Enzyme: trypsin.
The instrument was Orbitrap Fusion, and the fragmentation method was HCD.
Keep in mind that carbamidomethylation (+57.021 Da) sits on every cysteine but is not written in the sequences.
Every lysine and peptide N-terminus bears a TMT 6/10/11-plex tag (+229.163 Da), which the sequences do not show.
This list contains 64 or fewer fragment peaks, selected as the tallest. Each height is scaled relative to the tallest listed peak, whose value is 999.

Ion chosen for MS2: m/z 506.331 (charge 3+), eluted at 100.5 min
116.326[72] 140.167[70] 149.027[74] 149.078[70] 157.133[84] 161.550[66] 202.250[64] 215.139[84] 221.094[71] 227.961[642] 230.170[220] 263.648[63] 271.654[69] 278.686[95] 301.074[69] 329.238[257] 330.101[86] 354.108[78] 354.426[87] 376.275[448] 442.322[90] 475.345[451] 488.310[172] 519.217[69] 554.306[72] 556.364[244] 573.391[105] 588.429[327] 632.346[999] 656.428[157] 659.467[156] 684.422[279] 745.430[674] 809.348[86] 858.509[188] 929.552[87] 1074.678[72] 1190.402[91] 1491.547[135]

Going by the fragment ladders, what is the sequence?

Precursor record: m/z 506.331 | charge 3+ | neutral mass 1515.971 Da.

y ions in order from the C-terminus, measured from water plus a proton (19.018):
y1 376.275: +357.257 = K(+229.16)
y2 475.345: +99.070 = V
y3 588.429: +113.084 = L/I
y4 659.467: +71.038 = A
From the last y ion to the whole peptide (MH+): 857.51 = an open gap

b series, N-terminal residue first, counted from a proton (1.007):
b? 632.346: +631.339 = an open gap
b? 745.430: +113.084 = L/I
b? 858.509: +113.079 = L/I
b? 929.552: +71.043 = A
Gap from the last b ion to MH+ - H2O: 569.42 = an open gap

From these steps alone: [631.339 Da]LLALVK. Read L as L or I.

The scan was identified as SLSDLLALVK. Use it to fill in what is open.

- [+229.1629]-SLSD: calculated 631.338, observed 631.339
Calculated mass 1515.964 Da; observed 1515.971 Da.

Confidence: 99%
Marked peaks:
- 632.35: b4+
- 745.43: b5+
- 475.35: y2+
- 376.28: y1+
- 588.43: y3+
- 230.17: tag ion
- 858.51: b6+
- 659.47: y4+
- 929.55: b7+